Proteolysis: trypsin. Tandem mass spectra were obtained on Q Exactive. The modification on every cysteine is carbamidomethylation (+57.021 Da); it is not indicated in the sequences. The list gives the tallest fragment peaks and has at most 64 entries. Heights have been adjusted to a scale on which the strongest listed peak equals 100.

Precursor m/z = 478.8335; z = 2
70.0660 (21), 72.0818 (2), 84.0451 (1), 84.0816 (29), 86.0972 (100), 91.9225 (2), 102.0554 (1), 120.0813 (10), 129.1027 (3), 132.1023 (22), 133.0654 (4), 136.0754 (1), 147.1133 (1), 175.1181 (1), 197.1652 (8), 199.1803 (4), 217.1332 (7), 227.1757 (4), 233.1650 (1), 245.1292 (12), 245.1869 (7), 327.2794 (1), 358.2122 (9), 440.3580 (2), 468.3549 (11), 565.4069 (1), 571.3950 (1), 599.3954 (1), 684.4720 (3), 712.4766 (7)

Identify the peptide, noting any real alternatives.
KILIPFLL
Confidence: 98%
Other contenders: n/a

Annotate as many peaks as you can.
immonium L/I 86.0972 | immonium K-NH3 84.0816 | y1 132.1023 | immonium P 70.0660 | internal PF 245.1292 | b4 468.3549 | immonium F 120.0813 | internal IPF 358.2122 | b6 712.4766 | internal PF-CO 217.1332 | y2 245.1869 | y2-H2O 227.1757 | a4 440.3580 | b5 565.4069 | a3 327.2794

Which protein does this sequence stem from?
3-oxo-5-alpha-steroid 4-dehydrogenase 1 (Srd5a1, Q68FF9), residues 248 to 255.

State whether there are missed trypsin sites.
The chain stayed uncut after K1, which makes 1.